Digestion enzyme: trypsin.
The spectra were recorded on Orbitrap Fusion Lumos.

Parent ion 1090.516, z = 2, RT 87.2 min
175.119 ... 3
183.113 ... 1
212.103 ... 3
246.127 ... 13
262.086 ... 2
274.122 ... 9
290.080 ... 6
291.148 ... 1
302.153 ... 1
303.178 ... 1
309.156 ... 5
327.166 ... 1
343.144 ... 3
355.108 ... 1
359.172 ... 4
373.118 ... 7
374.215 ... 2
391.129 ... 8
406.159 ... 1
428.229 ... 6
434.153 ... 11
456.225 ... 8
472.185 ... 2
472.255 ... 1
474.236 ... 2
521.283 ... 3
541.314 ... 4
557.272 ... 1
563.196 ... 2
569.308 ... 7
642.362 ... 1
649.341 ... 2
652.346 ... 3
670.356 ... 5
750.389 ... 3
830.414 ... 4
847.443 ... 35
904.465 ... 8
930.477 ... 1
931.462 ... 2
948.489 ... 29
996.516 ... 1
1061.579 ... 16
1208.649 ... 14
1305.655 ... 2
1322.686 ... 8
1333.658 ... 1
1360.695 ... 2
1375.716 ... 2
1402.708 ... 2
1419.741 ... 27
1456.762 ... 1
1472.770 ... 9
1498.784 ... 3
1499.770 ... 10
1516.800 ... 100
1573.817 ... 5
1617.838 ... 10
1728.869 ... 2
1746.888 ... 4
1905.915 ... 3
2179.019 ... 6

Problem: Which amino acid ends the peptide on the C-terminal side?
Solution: R, arginine.

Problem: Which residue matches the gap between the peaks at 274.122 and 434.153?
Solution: The step is 160.031; cysteine (C) with carbamidomethylation has residue mass 160.031 and matches it.

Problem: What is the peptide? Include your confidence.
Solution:
  C(cam)LC(cam)ETPPNFITPTQFAQR - very high

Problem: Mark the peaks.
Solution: 175.119 = y1 | 212.103 = internal-PN | 246.127 = a2 | 262.086 = internal-C(cam)E-28 | 274.122 = b2 | 290.080 = internal-C(cam)E | 303.178 = y2 | 309.156 = internal-PPN | 327.166 = internal-PTQ | 359.172 = internal-PNF | 373.118 = internal-C(cam)ET-18 | 374.215 = y3 | 391.129 = internal-C(cam)ET | 406.159 = a3 | 434.153 = b3 | 456.225 = internal-PPNF | 472.255 = internal-PNFI | 474.236 = internal-PTQF | 521.283 = y4 | 563.196 = b4 | 569.308 = internal-PPNFI | 649.341 = y5 | 670.356 = internal-PPNFIT | 750.389 = y6 | 830.414 = y7-17 | 847.443 = y7 | 930.477 = y8-18 | 931.462 = y8-17 | 948.489 = y8 | 1061.579 = y9 | 1208.649 = y10 | 1305.655 = y11-17 | 1322.686 = y11 | 1402.708 = y12-17 | 1419.741 = y12 | 1498.784 = y13-18 | 1499.770 = y13-17 | 1516.800 = y13 | 1617.838 = y14 | 1728.869 = y15-18 | 1746.888 = y15

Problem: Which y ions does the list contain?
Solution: y1, y2, y3, y4, y5, y6, y7, y8, y9, y10, y11, y12, y13, y14 and y15.

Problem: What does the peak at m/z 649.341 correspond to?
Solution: Assignment for m/z 649.341: y5, i.e. the last 5 residues (QFAQR), charge 1+.

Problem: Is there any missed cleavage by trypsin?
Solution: Zero.